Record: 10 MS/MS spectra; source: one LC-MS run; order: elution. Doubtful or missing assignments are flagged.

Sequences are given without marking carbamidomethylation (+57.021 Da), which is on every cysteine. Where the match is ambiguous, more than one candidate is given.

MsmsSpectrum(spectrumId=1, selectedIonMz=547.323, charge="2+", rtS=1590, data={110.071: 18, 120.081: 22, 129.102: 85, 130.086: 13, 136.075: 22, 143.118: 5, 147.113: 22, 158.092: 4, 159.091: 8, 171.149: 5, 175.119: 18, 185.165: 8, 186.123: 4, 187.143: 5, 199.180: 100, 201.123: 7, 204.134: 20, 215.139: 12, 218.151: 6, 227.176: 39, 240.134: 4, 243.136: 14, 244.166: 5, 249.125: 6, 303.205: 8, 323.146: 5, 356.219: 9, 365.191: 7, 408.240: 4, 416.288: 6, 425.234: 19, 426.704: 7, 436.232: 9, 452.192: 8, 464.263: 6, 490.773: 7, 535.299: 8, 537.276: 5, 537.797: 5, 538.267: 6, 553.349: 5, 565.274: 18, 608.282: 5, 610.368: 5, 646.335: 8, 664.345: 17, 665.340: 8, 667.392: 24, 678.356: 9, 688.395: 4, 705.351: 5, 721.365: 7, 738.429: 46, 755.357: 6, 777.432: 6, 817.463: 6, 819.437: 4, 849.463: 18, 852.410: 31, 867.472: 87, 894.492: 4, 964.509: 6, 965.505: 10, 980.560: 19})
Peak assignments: -
Top candidate: unidentified
Measured neutral mass: 1092.631 Da

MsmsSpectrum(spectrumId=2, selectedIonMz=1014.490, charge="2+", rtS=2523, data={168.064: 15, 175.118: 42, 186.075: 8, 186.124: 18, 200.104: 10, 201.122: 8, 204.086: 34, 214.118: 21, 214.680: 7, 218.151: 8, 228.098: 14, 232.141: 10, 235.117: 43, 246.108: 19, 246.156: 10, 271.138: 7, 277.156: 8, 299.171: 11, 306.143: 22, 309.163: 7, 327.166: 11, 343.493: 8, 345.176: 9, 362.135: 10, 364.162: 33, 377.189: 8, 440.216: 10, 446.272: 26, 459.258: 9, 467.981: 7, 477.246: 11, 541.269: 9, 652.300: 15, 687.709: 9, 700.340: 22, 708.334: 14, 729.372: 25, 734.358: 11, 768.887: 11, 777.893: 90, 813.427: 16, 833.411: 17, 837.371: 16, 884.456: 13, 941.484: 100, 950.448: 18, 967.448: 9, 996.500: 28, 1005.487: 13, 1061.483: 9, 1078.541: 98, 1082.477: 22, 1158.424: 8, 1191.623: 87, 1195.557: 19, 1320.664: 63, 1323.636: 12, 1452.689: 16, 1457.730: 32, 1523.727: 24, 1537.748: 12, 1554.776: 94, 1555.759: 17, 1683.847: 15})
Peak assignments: 175.12 [y1] | 306.14 [b3] | 652.30 [y5] | 833.41 [b8] | 967.45 [y8] | 1005.49 [p-H2O^2] | 1082.48 [y9] | 1195.56 [y10] | 1323.64 [y11] | 1452.69 [y12] | 1523.73 [y13]
Top candidate: SFAAQAEKIN[Deamidated]SIDEYANR [95%]
Elemental formula: C87H134N24O32
Cleavages seen: 9 of 17
Measured neutral mass: 2026.965 Da
Residues whose order the peaks leave open: S1-A3, A4-Q5, S11-D13, E14-N17

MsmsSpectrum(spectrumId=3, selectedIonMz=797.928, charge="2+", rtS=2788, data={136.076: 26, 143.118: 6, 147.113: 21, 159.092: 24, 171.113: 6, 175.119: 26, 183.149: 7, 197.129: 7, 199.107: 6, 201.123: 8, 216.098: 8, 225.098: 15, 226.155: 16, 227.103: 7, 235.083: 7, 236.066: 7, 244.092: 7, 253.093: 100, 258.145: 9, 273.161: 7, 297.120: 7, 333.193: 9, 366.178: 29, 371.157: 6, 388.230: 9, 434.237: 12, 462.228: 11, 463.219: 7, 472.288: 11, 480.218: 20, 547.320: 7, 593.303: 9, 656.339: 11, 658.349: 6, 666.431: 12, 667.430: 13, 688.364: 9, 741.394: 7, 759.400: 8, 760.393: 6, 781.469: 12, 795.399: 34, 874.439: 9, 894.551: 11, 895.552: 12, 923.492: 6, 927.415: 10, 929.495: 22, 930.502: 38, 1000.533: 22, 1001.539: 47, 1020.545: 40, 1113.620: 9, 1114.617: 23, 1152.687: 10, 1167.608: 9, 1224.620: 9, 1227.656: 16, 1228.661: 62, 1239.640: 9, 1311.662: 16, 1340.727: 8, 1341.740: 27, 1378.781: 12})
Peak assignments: 175.12 [y1] | 225.10 [a2] | 235.08 [b2-H2O] | 253.09 [b2] | 366.18 [b3] | 371.16 [internal GESP] | 472.29 [y4] | 480.22 [b4] | 593.30 [b5] | 658.35 [y6] | 741.39 [y7-H2O] | 759.40 [y7] | 929.50 [y9] | 930.50 [y9 iso1] | 1000.53 [y10] | 1001.54 [y10 iso1] | 1113.62 [y11] | 1114.62 [y11 iso1] | 1227.66 [y12] | 1228.66 [y12 iso1] | 1340.73 [y13] | 1341.74 [y13 iso1]
Top candidate: DHINLAGLTGESPLR selected as M+2 [99%]
Elemental formula: C68H113N21O23
Cleavages seen: 9 of 14
Measured neutral mass: 1593.841 Da (M+2 peak)
Residues whose order the peaks leave open: D1-H2, G7-L8, G10-E11, S12-L14

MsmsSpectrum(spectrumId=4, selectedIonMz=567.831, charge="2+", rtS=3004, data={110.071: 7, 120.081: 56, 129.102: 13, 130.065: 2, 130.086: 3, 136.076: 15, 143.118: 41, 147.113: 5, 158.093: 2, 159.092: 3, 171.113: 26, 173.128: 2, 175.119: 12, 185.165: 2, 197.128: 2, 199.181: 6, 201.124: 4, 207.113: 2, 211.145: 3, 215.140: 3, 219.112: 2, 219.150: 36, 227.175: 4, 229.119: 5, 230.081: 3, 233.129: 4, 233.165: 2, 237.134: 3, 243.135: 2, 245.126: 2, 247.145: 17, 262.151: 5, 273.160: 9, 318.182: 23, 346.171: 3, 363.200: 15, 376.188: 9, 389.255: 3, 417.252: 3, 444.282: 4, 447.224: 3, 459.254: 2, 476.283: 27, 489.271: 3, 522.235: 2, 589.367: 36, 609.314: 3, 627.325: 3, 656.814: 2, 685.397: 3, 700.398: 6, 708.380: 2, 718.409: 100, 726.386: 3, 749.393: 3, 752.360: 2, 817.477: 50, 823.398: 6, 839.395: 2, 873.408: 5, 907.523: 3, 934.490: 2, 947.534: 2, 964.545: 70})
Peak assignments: -
Top candidate: unknown
Measured neutral mass: 1133.647 Da

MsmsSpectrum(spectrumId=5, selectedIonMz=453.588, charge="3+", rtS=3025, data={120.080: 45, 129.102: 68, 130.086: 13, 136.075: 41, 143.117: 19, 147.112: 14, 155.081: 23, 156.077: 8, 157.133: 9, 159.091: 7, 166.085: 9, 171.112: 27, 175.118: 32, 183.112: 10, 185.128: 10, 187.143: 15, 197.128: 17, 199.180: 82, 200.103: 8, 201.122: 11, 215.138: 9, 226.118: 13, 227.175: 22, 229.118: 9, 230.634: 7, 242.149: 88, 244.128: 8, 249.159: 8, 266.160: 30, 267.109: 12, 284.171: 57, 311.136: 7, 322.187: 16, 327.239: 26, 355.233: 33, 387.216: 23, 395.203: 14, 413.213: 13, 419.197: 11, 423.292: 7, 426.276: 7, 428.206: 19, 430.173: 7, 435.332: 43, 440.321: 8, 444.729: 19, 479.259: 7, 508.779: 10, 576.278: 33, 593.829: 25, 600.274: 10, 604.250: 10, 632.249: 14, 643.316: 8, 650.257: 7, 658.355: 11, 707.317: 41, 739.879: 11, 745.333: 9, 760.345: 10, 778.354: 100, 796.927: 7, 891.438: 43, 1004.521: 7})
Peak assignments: 129.10 [y1-H2O] | 130.09 [y1-NH3] | 136.08 [immonium Y] | 147.11 [y1] | 199.18 [a2] | 227.18 [b2] | 242.15 [internal LGA] | 266.16 [y2-H2O] | 284.17 [y2] | 327.24 [a4] | 355.23 [b4] | 395.20 [y3-H2O] | 413.21 [y3] | 430.17 [internal YEH] | 576.28 [y4] | 707.32 [y5] | 760.35 [y6-H2O] | 778.35 [y6] | 891.44 [y7] | 1004.52 [y8]
Top candidate: ILGALLAMYEHK [99%]
Elemental formula: C63H103N15O16S
Cleavages seen: 9 of 11
Measured neutral mass: 1357.742 Da
Peptide ends: one end was not made by the enzyme
Residues whose order the peaks leave open: G3-A4

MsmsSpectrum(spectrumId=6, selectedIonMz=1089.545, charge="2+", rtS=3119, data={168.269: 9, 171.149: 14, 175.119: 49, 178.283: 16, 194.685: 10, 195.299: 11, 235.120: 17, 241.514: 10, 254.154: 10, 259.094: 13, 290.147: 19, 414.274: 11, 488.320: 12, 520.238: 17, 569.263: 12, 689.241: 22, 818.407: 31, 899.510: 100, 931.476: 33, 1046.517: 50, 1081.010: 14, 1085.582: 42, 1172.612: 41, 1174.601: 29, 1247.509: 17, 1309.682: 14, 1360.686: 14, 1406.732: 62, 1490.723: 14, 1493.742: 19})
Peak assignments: 171.15 [a2] | 175.12 [y1] | 235.12 [internal PH] | 488.32 [y4] | 899.51 [y7] | 1081.01 [p-NH3^2] | 1085.58 [y8] | 1172.61 [y9] | 1309.68 [y10] | 1406.73 [y11] | 1493.74 [y12]
Top candidate: VVN[Deamidated]GENASPHSWPWQISLR [65%]; VVNGEN[Deamidated]ASPHSWPWQISLR [10%]; VVNGENASPHSWPWQISLR selected as M+1 [10%]
The extra dalton could be deamidation or an isotope peak.
Measured neutral mass: 2177.075 Da

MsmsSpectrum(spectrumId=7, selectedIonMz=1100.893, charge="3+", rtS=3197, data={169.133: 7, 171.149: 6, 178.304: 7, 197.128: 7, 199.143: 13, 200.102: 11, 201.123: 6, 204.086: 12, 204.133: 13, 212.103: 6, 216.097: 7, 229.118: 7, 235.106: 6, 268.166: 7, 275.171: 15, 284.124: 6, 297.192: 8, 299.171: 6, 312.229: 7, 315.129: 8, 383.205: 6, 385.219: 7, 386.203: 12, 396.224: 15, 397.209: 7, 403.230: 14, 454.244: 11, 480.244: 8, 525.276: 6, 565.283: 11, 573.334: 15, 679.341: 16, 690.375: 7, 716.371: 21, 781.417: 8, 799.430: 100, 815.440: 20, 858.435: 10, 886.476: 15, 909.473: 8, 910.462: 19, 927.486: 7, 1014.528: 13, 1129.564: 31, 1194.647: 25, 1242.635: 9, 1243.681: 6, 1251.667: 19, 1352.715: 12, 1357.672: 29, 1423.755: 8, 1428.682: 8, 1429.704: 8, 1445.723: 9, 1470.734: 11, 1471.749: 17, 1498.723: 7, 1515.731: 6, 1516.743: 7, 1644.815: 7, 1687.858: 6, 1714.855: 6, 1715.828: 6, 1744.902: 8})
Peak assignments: -
Top candidate: unknown
Measured neutral mass: 3299.657 Da

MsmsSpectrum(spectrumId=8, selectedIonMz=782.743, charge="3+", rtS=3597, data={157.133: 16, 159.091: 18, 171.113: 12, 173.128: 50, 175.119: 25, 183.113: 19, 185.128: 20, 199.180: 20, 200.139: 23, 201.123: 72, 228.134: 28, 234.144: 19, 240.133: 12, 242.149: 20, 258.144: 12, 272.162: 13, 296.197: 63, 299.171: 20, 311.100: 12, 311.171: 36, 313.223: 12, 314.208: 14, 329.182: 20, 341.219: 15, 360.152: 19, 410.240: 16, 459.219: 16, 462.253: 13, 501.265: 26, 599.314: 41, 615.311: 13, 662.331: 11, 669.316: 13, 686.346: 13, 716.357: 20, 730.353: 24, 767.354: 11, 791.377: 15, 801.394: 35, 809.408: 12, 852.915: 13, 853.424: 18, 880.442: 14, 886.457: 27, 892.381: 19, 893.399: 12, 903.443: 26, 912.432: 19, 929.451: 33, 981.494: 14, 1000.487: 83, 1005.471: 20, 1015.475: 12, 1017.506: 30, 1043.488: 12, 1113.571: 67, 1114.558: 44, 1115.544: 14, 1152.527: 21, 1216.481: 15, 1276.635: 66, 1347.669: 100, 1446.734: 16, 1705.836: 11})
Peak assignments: 173.13 [a2] | 183.11 [b2-H2O] | 201.12 [b2] | 228.13 [internal AGV] | 240.13 [internal GVT-H2O] | 242.15 [internal IAG] | 258.14 [internal GVT] | 272.16 [internal SIA] | 296.20 [b3-H2O] | 314.21 [b3] | 329.18 [internal SIAG] | 341.22 [internal IAGV] | 360.15 [internal TSGN] | 809.41 [y15^2] | 852.92 [y16^2] | 903.44 [y17^2] | 981.49 [y19^2] | 1000.49 [b20^2] | 1347.67 [y12] | 1446.73 [y13]
Top candidate: ISIAGVTSGNVGYLAQAMHEVTK [90%]
Elemental formula: C102H168N28O33S
Cleavages seen: 9 of 22
Measured neutral mass: 2345.207 Da
Residues whose order the peaks leave open: I1-S2, G5-V6, G9-N10, G12-E20, V21-K23

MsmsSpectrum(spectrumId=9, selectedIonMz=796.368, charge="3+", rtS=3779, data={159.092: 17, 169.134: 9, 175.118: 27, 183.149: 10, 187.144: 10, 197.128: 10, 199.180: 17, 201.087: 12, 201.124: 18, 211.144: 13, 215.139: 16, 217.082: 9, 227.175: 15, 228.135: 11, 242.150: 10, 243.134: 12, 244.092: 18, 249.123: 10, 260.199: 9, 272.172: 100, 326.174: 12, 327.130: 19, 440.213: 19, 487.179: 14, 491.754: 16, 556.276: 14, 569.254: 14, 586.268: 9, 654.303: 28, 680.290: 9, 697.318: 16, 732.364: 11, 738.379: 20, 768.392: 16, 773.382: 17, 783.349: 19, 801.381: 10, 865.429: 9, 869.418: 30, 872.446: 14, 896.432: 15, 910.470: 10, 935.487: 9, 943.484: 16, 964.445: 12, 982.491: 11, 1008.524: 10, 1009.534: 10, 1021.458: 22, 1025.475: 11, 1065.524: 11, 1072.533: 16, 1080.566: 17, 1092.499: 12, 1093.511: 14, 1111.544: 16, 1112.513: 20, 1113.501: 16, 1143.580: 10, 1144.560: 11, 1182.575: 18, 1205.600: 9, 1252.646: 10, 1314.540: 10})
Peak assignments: 175.12 [y1] | 440.21 [y7-NH3^2] | 654.30 [y5] | 773.38 [b7] | 783.35 [y6] | 872.45 [b8] | 896.43 [y7] | 943.48 [b9] | 1025.48 [y8] | 1072.53 [b10] | 1143.58 [b11]
Top candidate: LRESATDVAEAM[Oxidation]AEIEGYMQR selected as M+1 [90%]
Elemental formula: C98H160N28O37S2
Cleavages seen: 10 of 20
Measured neutral mass: 2386.082 Da (M+1 peak)
Residues whose order the peaks leave open: L1-D7, M12-A13, G17-Q20

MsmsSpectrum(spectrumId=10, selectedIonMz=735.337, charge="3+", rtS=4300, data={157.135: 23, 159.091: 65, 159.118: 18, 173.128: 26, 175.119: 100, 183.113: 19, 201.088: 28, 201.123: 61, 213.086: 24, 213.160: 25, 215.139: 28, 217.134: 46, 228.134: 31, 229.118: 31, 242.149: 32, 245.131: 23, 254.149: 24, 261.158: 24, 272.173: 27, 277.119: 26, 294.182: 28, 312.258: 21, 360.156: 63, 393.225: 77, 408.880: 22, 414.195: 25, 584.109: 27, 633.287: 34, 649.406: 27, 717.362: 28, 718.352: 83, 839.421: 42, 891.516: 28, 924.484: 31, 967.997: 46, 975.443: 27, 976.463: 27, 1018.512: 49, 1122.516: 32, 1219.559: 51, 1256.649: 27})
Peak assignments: 159.09 [immonium W] | 217.13 [a2] | 245.13 [b2] | 360.16 [b3] | 633.29 [y6] | 975.44 [y9] | 1122.52 [y10] | 1219.56 [y11]
Top candidate: MLDMFDVMPFDNIDGGAWK selected as M+2 [85%]; other [15%]
Elemental formula: C99H144N22O29S3
Cleavages seen: 6 of 18
Measured neutral mass: 2202.989 Da (M+2 peak)
Residues whose order the peaks leave open: M1-L2, M4-M8, D11-I13, D14-K19

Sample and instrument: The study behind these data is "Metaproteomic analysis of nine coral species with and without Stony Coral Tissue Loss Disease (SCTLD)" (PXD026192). The sample was digested using trypsin. What were the spectra measured on? Orbitrap Fusion Lumos.